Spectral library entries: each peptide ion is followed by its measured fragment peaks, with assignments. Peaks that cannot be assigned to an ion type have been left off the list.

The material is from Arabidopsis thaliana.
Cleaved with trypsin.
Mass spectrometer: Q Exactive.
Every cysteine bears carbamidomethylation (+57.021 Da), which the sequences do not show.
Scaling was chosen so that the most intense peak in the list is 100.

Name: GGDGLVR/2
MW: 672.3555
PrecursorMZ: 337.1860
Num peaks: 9
158.0930 27 y1-NH3
175.1200 100 y1
230.0790 7 b3
257.1610 7 y2-NH3
274.1880 54 y2
387.2710 17 y3
444.2950 78 y4
541.3130 19 y5-H2O
559.3220 42 y5
Match confidence: 99%

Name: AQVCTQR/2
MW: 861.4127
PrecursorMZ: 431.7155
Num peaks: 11
158.0930 7 y1-NH3
175.1200 26 y1
183.0770 34 b2-NH3
200.1040 55 b2
286.1510 7 y2-NH3
303.1790 5 y2
404.2250 13 y3
547.2340 5 y4-NH3
564.2590 58 y4
663.3280 100 y5
774.3600 22 y6-NH3
Match confidence: 99%

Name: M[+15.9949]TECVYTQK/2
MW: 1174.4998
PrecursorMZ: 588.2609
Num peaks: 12
129.1030 100 y1-H2O
130.0870 39 y1-NH3
136.0760 21 imm. Y
147.1140 78 y1
185.0940 18 b2-CH4SO
249.0930 17 b2
258.1460 27 y2-NH3
275.1720 25 y2
376.2190 19 y3
539.2890 51 y4
798.3890 20 y6
927.4320 20 y7
Match confidence: 99%

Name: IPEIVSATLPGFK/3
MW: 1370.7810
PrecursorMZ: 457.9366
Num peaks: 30
120.0820 18 imm. F
129.1030 16 y1-H2O
130.0870 9 y1-NH3
147.1130 16 y1
155.0820 25 int(PG)
183.1510 4 a2
185.1660 17 int(IV-CO)
187.1450 11 int(TL-CO)
199.1090 7 int(PE-CO)
211.1450 7 b2
213.1600 7 int(IV)
215.1400 5 int(TL)
224.6320 18 y4²⁺
227.1040 28 int(PE)
243.1360 5 int(EI)
294.1820 17 y2
302.1510 14 int(PGF)
340.1880 43 b3
351.2050 20 y3
383.2300 12 int(ATLP)
425.2760 7 a4
439.2570 17 int(PEIV)
448.2570 100 y4
453.2720 15 b4
552.3420 7 b5
561.3430 9 y5
621.3610 9 b6-H2O
662.3900 8 y6
793.4490 9 b8-H2O
802.4470 6 y8-H2O
Match confidence: 99%